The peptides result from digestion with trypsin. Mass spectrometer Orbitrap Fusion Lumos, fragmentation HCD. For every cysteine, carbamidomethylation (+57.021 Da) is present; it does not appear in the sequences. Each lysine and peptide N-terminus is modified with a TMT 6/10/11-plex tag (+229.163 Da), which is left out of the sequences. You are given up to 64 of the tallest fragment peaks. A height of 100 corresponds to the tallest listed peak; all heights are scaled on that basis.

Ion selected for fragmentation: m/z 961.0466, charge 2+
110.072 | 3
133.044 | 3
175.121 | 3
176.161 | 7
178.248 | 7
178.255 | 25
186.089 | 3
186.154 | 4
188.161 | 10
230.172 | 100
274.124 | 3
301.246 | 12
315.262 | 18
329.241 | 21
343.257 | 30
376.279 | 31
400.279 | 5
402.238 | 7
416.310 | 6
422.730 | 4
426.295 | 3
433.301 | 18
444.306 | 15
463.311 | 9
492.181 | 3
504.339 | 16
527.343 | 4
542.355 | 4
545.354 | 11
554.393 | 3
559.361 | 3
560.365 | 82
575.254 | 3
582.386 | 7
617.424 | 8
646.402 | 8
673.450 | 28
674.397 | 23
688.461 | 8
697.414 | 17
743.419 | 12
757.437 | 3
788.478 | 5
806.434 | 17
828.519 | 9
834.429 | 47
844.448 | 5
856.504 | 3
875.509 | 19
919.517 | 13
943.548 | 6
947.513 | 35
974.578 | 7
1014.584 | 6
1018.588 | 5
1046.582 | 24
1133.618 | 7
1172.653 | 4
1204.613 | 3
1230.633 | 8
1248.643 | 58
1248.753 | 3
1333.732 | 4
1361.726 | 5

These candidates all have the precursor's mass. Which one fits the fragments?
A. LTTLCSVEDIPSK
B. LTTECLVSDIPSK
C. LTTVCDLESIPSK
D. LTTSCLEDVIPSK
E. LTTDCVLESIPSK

B: LTTECLVSDIPSK.

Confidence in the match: 0.99
Interpreted peaks: imm C(cam) = 133.044, intact tag = 230.172, internal CL = 274.124, a1 = 315.262, b1 = 343.257, y1 = 376.279, a2 = 416.310, b2-H2O = 426.295, b2 = 444.306, y2 = 463.311, internal TTEC = 492.181, b3-H2O = 527.343, y3-H2O = 542.355, b3 = 545.354, y3 = 560.365, a4 = 646.402, y4 = 673.450, b4 = 674.397, y5 = 788.478, a5 = 806.434, b5 = 834.429, y6 = 875.509, a6 = 919.517, b6 = 947.513, y7 = 974.578, a7 = 1018.588, b7 = 1046.582, b8 = 1133.618, b9-H2O = 1230.633, b9 = 1248.643, a10 = 1333.732, b10 = 1361.726